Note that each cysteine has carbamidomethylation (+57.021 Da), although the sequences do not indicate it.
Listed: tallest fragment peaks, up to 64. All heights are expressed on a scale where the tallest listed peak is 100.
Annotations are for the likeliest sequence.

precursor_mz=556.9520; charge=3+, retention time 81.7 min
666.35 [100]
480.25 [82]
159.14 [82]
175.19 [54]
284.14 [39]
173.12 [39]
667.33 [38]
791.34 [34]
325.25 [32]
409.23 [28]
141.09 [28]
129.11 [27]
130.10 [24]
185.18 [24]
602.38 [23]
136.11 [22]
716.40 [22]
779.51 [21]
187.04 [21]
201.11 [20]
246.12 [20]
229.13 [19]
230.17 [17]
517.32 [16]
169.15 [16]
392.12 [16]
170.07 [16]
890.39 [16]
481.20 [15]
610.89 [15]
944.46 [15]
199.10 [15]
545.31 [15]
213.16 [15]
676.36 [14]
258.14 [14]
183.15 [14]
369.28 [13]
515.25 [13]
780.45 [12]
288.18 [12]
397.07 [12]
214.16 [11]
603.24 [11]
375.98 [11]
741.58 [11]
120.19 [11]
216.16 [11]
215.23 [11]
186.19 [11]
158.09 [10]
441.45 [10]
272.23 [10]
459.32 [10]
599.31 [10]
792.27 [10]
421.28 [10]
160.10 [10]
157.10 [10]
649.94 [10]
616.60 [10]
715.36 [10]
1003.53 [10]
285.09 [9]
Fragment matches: 175.19 (y1 +R), 246.12 (y2 +A), 409.23 (y3 +Y), 480.25 (y4 +A), 666.35 (y5 +W), 779.51 (y6 +L), 216.16 (b2 +SK), 545.31 (b5 +LSE), 676.36 (b6 +M), 890.39 (b8 +DV), 1003.53 (b9 +L), 157.10 (y1-H2O), 158.09 (y1-NH3), 229.13 (y2-NH3), 199.10 (b2-NH3), 517.32 (a5), 791.34 (b7 or y13++), 136.11 (imm Y), 159.14 (imm W), 481.20 (y4 isotope), 667.33 (y5 isotope), 780.45 (y6 isotope)
Assignment: SKLSEMDVLWAYAR (firm)
PTMs: none | Chemical formula: C75H117N19O22S | Theoretical neutral mass: 1667.8341 Da | Precursor mass error: +0.0 ppm | Matched intensity: 49% | Bond coverage: 9 of 13 | Neutral mass: 1667.834 Da

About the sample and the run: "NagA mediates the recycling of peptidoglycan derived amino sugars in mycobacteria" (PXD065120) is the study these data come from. Derived from Mycolicibacterium smegmatis. The sample: material: whole cells; medium: Middlebrook 7H9; time: mid-exponential phase (OD600 0.8); genotype: nagA deletion mutant. Peptides were generated by digestion with trypsin. Spectra were acquired on Orbitrap Fusion. Expect fragment mass errors of up to 0.5 m/z.